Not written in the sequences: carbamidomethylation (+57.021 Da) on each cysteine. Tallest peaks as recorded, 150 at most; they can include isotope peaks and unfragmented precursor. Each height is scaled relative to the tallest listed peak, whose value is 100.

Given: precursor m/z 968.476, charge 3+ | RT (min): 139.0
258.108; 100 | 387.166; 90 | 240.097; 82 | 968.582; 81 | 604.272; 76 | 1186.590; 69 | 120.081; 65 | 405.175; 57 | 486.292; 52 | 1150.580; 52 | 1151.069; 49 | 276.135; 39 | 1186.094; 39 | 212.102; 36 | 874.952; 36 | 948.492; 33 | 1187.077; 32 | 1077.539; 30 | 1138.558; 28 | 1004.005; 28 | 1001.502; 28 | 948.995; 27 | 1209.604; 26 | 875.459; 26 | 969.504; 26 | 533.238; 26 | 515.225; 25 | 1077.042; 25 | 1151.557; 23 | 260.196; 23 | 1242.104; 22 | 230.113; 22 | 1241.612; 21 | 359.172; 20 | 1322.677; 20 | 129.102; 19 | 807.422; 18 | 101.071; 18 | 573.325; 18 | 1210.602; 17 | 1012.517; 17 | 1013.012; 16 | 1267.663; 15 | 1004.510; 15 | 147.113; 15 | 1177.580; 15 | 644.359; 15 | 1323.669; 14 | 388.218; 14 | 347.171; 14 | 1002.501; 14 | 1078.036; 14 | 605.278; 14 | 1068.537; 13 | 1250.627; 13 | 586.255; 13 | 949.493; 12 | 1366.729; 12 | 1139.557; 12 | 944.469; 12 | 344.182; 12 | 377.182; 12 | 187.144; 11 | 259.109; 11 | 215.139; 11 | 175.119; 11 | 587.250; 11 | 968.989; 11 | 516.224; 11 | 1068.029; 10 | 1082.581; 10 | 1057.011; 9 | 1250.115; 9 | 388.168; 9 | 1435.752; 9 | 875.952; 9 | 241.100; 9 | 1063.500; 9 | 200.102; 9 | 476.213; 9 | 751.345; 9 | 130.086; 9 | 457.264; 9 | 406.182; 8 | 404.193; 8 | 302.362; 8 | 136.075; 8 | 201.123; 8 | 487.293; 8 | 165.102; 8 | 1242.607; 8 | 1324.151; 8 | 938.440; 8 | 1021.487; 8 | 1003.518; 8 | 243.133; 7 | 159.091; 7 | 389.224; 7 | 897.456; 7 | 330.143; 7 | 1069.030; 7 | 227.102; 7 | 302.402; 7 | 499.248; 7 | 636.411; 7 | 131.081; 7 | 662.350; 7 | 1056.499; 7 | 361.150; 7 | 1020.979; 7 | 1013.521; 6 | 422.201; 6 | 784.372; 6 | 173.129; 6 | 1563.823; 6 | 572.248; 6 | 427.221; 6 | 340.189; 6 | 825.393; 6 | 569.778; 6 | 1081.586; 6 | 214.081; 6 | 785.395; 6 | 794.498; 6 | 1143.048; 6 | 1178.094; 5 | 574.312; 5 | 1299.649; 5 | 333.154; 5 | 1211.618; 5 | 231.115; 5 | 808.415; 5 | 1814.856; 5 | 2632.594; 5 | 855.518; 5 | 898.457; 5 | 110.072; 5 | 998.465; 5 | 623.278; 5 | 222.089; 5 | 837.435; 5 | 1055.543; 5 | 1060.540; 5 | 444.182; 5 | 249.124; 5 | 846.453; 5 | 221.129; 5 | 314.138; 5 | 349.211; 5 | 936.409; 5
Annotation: {"147.113": "y1 +K", "260.196": "y2 +I", "486.292": "y4 +PE", "573.325": "y5 +S", "644.359": "y6 +A", "807.422": "y7 +Y", "944.469": "y8 +H", "1001.502": "y9 +G", "1138.558": "y10 +H", "569.778": "y10++", "1209.604": "y11 +A", "1322.677": "y12 +L", "1435.752": "y13 +L", "1563.823": "y14 +Q", "846.453": "y15++ +Q", "874.952": "y16++ +G", "948.492": "y17++ +F", "1012.517": "y18++ +Q", "1077.042": "y19++ +E", "1150.580": "y20++ +F", "1186.094": "y21++ +A", "1250.115": "y22++ +Q", "258.108": "b3 +[Formyl]-AGT", "405.175": "b4 +F", "533.238": "b5 +Q", "604.272": "b6 +A", "751.345": "b7 +F", "129.102": "y1-H2O", "130.086": "y1-NH3", "837.435": "y15-H2O++", "1003.518": "y18-H2O++", "1004.005": "y18-NH3++", "1068.029": "y19-H2O++", "1177.580": "y21-NH3++", "1241.612": "y22-NH3++", "240.097": "b3-H2O", "387.166": "b4-H2O", "515.225": "b5-H2O", "586.255": "b6-H2O", "587.250": "b6-NH3", "230.113": "a3", "377.182": "a4", "200.102": "int. QA", "215.139": "int. EI-CO", "221.129": "int. TF-CO", "227.102": "int. PE", "231.115": "int. TF-H2O", "243.133": "int. EI", "249.124": "int. TF", "276.135": "int. FQ", "314.138": "int. SPE", "333.154": "int. QFG", "340.189": "int. PEI", "347.171": "int. FQA", "427.221": "int. SPEI", "476.213": "int. QAFE", "101.071": "immonium Q", "110.072": "immonium H", "120.081": "immonium F", "136.075": "immonium Y", "241.100": "b3-H2O 13C", "259.109": "b3 13C", "388.168": "b4-H2O 13C", "406.182": "b4 13C", "487.293": "y4 13C", "516.224": "b5-H2O 13C", "605.278": "b6 13C", "808.415": "y7 13C", "875.459": "y16++ 13C", "875.952": "y16++ 13C2", "948.995": "y17++ 13C", "949.493": "y17++ 13C2", "1002.501": "y9 13C", "1004.510": "y18-NH3++ 13C", "1013.012": "y18++ 13C", "1013.521": "y18++ 13C2", "1068.537": "y19-H2O++ 13C", "1069.030": "y19-H2O++ 13C2", "1077.539": "y19++ 13C", "1078.036": "y19++ 13C2", "1139.557": "y10 13C", "1151.069": "y20++ 13C", "1151.557": "y20++ 13C2", "1178.094": "y21-NH3++ 13C", "1186.590": "y21++ 13C", "1187.077": "y21++ 13C2", "1210.602": "y11 13C", "1211.618": "y11 13C2", "1242.104": "y22-NH3++ 13C", "1242.607": "y22-NH3++ 13C2", "1250.627": "y22++ 13C", "1323.669": "y12 13C"}
Proposed sequence: [Formyl]-AGTFQAFEQFGQQLLAHGHYASPEIK
Confidence: 85%
PTMs: formylation on the N-terminus
Molecular formula: C133H191N35O39

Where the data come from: The study covers Mus musculus and Rattus norvegicus. Experimental condition: material: brain membrane fraction; treatment: none (input membranes); method: Q Exactive HF-X, HCD top25. The protein sample was treated with trypsin for digestion. Fragmentation was done with HCD.